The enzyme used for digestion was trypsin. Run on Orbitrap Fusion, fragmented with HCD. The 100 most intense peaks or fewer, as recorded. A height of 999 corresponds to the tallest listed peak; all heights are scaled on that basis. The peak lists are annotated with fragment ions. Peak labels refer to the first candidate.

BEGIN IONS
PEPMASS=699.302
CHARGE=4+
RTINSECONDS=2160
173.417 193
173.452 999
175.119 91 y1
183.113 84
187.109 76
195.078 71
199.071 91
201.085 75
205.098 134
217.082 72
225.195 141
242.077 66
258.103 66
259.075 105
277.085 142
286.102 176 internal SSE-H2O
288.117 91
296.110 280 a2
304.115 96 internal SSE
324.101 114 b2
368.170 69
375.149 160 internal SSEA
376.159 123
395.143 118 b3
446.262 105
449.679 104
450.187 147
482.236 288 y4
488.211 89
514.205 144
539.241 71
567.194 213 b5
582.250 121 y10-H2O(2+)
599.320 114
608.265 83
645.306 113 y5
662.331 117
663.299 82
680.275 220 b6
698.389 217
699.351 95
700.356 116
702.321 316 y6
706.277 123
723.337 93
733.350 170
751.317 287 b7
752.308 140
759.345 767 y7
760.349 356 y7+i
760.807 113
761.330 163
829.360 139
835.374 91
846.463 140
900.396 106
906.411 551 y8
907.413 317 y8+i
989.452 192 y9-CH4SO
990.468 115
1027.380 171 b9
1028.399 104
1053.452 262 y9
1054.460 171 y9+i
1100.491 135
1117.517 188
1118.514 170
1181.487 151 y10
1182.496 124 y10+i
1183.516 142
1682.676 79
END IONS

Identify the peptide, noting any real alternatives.
C(cam)YAGDIAM(ox)EVSSEAIQM(ox)FGGYGYSR
Assignment confidence: confident, 99%

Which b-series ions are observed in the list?
b2, b3, b5, b6, b7 and b9.